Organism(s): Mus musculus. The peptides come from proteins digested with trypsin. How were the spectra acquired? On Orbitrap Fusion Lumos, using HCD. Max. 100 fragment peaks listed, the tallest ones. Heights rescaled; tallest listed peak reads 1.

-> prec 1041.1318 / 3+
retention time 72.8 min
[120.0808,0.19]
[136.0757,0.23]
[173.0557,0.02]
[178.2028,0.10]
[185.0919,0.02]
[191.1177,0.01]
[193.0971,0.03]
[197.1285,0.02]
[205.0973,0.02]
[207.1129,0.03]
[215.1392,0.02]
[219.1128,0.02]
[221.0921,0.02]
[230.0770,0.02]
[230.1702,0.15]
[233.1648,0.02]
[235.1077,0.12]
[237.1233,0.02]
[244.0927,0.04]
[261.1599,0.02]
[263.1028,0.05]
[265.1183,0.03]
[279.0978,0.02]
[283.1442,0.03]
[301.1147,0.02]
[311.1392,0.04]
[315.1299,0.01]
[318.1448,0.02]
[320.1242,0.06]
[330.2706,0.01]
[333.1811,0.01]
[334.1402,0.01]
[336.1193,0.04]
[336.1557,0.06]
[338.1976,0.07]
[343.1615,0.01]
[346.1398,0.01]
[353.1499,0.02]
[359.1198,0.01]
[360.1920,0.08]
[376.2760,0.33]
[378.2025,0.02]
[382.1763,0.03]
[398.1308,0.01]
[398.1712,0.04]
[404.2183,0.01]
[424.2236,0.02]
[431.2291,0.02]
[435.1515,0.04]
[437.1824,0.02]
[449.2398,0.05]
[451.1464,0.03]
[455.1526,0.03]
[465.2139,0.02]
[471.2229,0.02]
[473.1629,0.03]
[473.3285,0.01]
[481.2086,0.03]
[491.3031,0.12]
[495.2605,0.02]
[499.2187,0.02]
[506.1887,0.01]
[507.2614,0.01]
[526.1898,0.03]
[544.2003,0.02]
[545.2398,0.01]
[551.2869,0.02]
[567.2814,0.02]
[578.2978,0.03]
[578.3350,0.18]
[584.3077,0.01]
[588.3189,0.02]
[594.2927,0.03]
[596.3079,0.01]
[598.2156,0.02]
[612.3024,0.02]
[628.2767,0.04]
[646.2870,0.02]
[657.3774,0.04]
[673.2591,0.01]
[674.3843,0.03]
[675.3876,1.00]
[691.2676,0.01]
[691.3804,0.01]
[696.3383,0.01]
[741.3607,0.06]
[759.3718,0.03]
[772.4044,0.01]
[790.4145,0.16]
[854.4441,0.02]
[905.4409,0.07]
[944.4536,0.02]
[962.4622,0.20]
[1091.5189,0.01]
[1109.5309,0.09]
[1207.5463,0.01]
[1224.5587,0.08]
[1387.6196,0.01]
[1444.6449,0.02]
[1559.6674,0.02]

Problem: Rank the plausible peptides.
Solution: LTYAYFIGGDAGDAFDGYDFGDDPSDK(tmt), very high

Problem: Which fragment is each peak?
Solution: {"120.0808": "imm. F", "136.0757": "imm. Y", "173.0557": "GD internal", "185.0919": "PS internal", "191.1177": "AF-CO internal", "193.0971": "GY-CO internal", "197.1285": "b2-H2O", "205.0973": "FG internal", "207.1129": "YA-CO internal", "215.1392": "b2", "219.1128": "AF internal", "221.0921": "GY internal", "230.0770": "GGD internal", "230.1702": "intact tag", "233.1648": "FI-CO internal", "235.1077": "YA internal", "237.1233": "TY-CO internal", "244.0927": "GDA internal", "261.1599": "FI internal", "263.1028": "FD internal", "265.1183": "TY internal", "279.0978": "YD internal", "283.1442": "YF-CO internal", "301.1147": "GGDA internal", "311.1392": "YF internal", "315.1299": "AGDA internal", "318.1448": "TYA-H2O internal", "320.1242": "FDG internal", "334.1402": "DAF internal", "336.1193": "DGY internal", "336.1557": "TYA internal", "338.1976": "y4++", "343.1615": "IGGD internal", "359.1198": "DAGD internal", "360.1920": "b3-H2O", "376.2760": "y1", "378.2025": "b3", "382.1763": "AYF internal", "398.1712": "YAY internal", "424.2236": "YFI internal", "431.2291": "b4-H2O", "435.1515": "DFGD internal", "449.2398": "b4", "451.1464": "DGYD internal", "491.3031": "y2", "495.2605": "AYFI internal", "499.2187": "TYAY internal", "545.2398": "YAYF internal", "578.3350": "y3", "584.3077": "a5", "594.2927": "b5-H2O", "612.3024": "b5", "657.3774": "y4-H2O", "675.3876": "y4", "741.3607": "b6-H2O", "759.3718": "b6", "772.4044": "y5-H2O", "790.4145": "y5", "854.4441": "b7-H2O", "905.4409": "y6", "944.4536": "y7-H2O", "962.4622": "y7", "1091.5189": "y8-H2O", "1109.5309": "y8", "1224.5587": "y9", "1387.6196": "y10", "1444.6449": "y11", "1559.6674": "y12"}

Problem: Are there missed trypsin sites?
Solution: Count: 0.